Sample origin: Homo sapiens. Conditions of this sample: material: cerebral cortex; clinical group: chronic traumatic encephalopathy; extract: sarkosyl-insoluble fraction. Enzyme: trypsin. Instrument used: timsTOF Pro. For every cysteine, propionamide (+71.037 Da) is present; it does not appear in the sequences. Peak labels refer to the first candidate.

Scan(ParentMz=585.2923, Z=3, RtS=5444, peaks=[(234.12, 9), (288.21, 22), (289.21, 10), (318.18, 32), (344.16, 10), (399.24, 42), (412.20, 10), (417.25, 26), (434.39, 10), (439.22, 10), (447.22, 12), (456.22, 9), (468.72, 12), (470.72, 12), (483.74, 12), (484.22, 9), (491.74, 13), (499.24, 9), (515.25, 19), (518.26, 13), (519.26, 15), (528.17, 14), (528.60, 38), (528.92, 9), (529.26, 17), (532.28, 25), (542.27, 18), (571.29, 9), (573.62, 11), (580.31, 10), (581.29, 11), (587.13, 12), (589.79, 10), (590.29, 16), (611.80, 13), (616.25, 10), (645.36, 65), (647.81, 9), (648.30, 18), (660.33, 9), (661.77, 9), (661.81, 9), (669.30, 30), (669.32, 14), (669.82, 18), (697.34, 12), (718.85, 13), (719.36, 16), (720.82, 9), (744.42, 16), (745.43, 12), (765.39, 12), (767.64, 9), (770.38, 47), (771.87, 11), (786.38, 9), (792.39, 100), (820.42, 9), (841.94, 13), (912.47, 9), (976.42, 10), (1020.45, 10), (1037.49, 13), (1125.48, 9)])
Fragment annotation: {"792.39": "b6-NH3", "645.36": "y5", "399.24": "y3-H2O", "417.25": "y3", "532.28": "y4", "288.21": "y2", "515.25": "y4-NH3", "669.32": "b11++", "611.80": "b10++"}
Putative peptide: RRMHDLNDALDELR, 0.90
PTMs: none | Precursor mass error: -7.9 ppm | Explained intensity: 31% | Bond coverage: 4 of 13